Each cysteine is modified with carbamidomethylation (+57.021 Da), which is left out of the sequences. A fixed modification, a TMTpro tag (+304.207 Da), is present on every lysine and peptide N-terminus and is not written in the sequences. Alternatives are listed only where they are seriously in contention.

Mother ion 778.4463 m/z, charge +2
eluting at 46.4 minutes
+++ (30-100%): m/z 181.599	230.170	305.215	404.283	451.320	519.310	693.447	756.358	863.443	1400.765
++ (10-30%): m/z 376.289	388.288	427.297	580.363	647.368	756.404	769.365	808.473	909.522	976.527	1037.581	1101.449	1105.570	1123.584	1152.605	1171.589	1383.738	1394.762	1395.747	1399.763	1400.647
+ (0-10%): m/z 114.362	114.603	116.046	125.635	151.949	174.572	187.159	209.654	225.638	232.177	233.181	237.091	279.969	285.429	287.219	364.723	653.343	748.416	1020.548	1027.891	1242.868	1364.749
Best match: VDQTDLEK - 99%
Modifications: only the fixed ones | Formula: C55[13C]14H116N12[15N]4O23 | Calculated monoisotopic mass: 1554.8750 Da | Share of listed intensity explained: 48% | Precursor neutral mass: 1554.878 Da
Ion assignments: 451.320: y1, 580.363: y2, 693.447: y3, 808.473: y4, 909.522: y5, 1037.581: y6, 1152.605: y7, 404.283: b1, 519.310: b2, 647.368: b3, 748.416: b4, 863.443: b5, 976.527: b6, 1105.570: b7, 1020.548: y6-NH3, 376.289: a1, 305.215: whole tag

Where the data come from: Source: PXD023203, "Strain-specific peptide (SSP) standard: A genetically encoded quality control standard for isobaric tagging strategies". Material from Mus musculus was analysed. Digestion: trypsin. Acquisition details: instrument Orbitrap Eclipse, fragmentation HCD.